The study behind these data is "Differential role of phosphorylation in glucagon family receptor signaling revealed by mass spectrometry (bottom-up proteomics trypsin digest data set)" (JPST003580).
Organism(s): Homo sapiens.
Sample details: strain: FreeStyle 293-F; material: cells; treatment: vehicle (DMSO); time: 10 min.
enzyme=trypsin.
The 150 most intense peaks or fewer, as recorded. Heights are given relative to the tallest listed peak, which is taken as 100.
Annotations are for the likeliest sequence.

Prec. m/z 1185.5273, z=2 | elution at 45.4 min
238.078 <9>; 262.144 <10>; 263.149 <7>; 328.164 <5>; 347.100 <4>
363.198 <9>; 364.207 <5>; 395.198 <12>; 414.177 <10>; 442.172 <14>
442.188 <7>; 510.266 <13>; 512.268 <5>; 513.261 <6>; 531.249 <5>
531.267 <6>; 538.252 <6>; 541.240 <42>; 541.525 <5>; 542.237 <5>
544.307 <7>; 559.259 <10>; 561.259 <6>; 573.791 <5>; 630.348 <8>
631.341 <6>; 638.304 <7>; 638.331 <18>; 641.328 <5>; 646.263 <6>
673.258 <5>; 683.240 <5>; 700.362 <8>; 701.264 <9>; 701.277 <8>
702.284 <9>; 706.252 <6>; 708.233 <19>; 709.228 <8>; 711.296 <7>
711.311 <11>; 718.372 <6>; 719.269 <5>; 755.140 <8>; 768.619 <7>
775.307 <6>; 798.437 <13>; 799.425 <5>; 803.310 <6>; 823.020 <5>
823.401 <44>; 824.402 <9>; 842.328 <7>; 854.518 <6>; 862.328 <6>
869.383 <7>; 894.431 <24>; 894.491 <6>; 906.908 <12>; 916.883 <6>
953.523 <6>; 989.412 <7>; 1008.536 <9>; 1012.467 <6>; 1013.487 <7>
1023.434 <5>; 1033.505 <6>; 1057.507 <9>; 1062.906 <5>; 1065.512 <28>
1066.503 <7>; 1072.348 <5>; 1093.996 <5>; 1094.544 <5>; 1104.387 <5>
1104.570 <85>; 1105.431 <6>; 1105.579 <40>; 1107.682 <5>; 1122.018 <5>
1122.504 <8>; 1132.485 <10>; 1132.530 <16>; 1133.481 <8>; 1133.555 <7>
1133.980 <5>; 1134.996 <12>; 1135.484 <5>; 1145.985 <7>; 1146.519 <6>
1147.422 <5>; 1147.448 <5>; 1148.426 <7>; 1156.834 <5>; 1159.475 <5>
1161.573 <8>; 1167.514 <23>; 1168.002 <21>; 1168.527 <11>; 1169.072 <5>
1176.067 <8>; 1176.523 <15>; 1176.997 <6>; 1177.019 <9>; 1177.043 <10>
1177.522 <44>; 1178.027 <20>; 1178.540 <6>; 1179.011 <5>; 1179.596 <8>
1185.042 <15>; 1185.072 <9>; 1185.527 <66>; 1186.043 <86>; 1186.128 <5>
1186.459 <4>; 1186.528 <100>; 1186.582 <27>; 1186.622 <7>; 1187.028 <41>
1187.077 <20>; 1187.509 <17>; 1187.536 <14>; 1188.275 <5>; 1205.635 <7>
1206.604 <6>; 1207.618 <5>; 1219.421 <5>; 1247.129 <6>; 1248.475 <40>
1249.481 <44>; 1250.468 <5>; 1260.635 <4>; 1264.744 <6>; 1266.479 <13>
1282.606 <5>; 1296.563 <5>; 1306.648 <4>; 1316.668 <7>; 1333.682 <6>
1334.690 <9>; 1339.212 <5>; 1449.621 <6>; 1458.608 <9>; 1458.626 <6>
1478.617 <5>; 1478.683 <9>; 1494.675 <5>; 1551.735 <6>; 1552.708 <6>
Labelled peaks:
347.100	b2
363.198	y3
442.172	b3-H2O
510.266	y4
541.240	b4-H2O
559.259	b4
638.331	y5
701.277	b5-H2O
719.269	b5
823.401	y7
824.402	y7 isotope
894.431	y8
1012.467	y18^2+
1104.570	y10
1105.579	y10 isotope
1147.422	b9-H2O
1148.426	b9-NH3
1176.523	precursor-H2O^2+
1177.019	precursor-H2O^2+ isotope
1177.043	precursor-NH3^2+
1185.527	precursor^2+
1205.635	y11
1248.475	b10-H2O
1249.481	b10-NH3
1266.479	b10
1316.668	y12-NH3
1333.682	y12
1334.690	y12 isotope
1458.626	b12-H2O
Candidates, best first:
* (cam)-EC(cam)LVC(cam)TGC(cam)QTPLAGQQFTSR, 0.25
* E(cam)C(cam)LVC(cam)TGC(cam)QTPLAGQQFTSR, 0.10